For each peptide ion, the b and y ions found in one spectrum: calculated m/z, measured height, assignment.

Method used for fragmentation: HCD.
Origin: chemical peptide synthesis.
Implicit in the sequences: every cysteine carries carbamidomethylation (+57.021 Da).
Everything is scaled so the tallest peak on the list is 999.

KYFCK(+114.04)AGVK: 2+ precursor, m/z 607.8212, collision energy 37
147.113 393 y1
246.181 98 y2
292.166 147 b2
303.203 197 y3
374.240 328 y4
439.234 66 b3
462.242 33 y7++
616.378 246 y5
776.408 475 y6
841.403 49 b5
912.440 49 b6
923.477 999 y7
969.461 82 b7
1068.530 98 b8
1086.540 655 y8

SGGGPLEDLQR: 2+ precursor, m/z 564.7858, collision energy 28
145.061 80 b2
175.119 100 y1
202.082 70 b3
259.104 180 b4
303.178 90 y2
356.156 40 b5
416.262 120 y3
435.738 999 y7++
464.248 260 y8++
469.241 60 b6
492.759 140 y9++
521.270 100 y10++
531.289 410 y4
598.283 50 b7
660.331 589 y5
713.310 20 b8
773.415 210 y6
826.394 10 b9
870.468 509 y7
927.489 120 y8
954.453 10 b10
984.511 100 y9
1041.532 20 y10

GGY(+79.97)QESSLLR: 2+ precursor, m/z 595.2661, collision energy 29
115.050 20 b2
175.119 300 y1
288.203 270 y2
358.080 609 b3
401.287 170 y3
416.730 30 y7++
486.138 250 b4
488.319 380 y4
538.245 50 y8++
566.755 90 y9++
575.351 929 y5
615.181 130 b5
702.213 40 b6
704.394 999 y6
832.452 559 y7
1015.413 20 b9
1075.482 80 y8

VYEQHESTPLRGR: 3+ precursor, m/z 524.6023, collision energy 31
175.119 30 y1
232.140 10 y2
263.139 170 b2
299.693 20 y5++
392.182 40 b3
393.733 90 y7++
458.254 170 y8++
526.783 440 y9++
590.813 340 y10++
598.378 20 y5
655.334 999 y11++
657.299 10 b5
736.866 480 y12++
786.458 20 y7

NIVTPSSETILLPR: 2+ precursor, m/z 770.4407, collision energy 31
175.119 20 y1
228.134 559 b2
272.172 110 y2
327.203 290 b3
385.256 70 y3
428.250 120 b4
498.340 50 y4
556.819 220 y10++
607.343 60 y11++
611.424 30 y5
712.472 60 y6
841.514 40 y7
928.546 70 y8
1015.578 80 y9
1112.631 999 y10
1213.679 470 y11
1312.747 350 y12